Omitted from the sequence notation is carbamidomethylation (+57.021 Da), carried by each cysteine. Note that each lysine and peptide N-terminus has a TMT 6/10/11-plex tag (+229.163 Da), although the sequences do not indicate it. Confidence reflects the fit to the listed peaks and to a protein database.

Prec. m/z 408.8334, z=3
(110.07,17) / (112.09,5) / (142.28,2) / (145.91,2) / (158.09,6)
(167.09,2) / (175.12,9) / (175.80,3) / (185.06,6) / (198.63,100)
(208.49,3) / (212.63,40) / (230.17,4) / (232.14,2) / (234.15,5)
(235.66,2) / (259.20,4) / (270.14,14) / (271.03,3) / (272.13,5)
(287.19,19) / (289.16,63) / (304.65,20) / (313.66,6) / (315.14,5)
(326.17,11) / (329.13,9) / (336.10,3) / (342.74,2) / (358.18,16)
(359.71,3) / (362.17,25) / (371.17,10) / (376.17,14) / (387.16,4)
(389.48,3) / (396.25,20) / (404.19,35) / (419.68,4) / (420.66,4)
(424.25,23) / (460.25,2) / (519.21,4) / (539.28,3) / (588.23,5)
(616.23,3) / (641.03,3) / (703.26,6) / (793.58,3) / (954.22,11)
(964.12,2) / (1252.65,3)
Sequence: GHDS(ph)DDGGR - very strong
Elemental formula: C41[13C]4H71N15[15N]O22P
Precursor mass error: +1.0 ppm
Bond coverage: 8 of 8
Organism: Chlamydomonas reinhardtii
Order not shown by the fragments: none
Marked peaks: 110.07 = Imm-H; 112.09 = Imm-R-NH3; 158.09 = y1-NH3; 175.12 = y1; 212.63 = b2++; 230.17 = tag ion; 232.14 = y2; 259.20 = a1; 270.14 = b3++; 272.13 = y3-NH3; 287.19 = b1; 289.16 = y3; 304.65 = b4-H3PO4++; 362.17 = b5-H3PO4++; 376.17 = prec-H3PO4+++; 387.16 = y4-NH3; 396.25 = a2; 404.19 = y4; 419.68 = b6-H3PO4++; 420.66 = y8-H3PO4++; 424.25 = b2; 519.21 = y5; 539.28 = b3; 588.23 = y6-H3PO4; 703.26 = y7-H3PO4

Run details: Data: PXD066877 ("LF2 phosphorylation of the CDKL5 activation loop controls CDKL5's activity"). Species of origin: Chlamydomonas reinhardtii. Recorded for this sample: method: TMT 6-plex, Q Exactive Plus. The proteins underwent trypsin digestion. The experiment used HCD for fragmentation.